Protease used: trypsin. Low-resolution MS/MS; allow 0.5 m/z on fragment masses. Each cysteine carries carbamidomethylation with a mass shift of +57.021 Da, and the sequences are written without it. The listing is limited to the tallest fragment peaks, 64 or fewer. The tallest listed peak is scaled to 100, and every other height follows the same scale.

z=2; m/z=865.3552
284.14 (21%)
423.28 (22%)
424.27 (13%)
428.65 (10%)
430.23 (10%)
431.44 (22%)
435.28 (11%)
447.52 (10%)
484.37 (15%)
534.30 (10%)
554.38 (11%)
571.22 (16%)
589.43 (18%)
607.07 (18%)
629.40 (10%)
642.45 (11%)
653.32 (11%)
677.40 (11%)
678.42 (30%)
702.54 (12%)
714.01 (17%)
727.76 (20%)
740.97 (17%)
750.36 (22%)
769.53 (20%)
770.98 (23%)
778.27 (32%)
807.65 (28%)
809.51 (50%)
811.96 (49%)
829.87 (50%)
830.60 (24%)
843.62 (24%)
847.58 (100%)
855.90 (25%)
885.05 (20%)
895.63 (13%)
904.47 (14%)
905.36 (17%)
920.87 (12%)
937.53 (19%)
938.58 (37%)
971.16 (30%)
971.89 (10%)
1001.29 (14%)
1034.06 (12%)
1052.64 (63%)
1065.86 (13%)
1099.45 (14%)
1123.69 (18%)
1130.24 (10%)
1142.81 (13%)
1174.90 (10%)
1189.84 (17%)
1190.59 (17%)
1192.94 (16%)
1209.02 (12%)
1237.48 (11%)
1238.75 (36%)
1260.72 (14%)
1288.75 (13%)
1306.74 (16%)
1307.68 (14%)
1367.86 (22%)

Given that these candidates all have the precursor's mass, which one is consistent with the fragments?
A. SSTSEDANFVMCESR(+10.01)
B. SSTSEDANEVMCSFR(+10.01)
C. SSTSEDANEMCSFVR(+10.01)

Candidate C, SSTSEDANEMCSFVR(+10.01). The matched b and y ions number 9 for A, 11 for B and 13 for C.

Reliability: 99%
Peaks accounted for:
284.14  y2
431.44  y3
589.43  b6-H2O
678.42  y5 or b7
778.27  y13(2+)
809.51  y6
904.47  b9-NH3
938.58  y7
1052.64  y8
1123.69  y9
1238.75  y10
1367.86  y11